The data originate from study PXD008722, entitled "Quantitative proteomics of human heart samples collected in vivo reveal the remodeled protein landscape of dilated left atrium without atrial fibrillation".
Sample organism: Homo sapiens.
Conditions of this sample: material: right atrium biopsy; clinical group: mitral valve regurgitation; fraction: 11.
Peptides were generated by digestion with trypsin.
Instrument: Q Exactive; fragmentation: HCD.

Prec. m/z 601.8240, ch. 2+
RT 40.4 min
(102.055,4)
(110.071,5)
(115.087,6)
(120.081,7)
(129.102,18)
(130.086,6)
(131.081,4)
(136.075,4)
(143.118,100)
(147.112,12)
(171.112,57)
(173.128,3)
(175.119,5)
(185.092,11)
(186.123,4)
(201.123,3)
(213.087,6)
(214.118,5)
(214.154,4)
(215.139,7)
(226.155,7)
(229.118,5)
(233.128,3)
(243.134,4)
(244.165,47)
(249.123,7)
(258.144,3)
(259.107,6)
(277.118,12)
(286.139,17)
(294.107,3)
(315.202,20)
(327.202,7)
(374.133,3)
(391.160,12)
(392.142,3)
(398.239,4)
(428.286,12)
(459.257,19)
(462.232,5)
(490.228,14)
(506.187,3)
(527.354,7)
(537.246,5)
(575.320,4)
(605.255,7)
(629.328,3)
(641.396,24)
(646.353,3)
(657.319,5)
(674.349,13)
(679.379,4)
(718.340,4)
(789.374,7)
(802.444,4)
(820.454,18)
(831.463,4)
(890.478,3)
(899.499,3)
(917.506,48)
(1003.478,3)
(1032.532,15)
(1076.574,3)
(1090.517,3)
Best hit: none found
Measured neutral mass: 1201.633 Da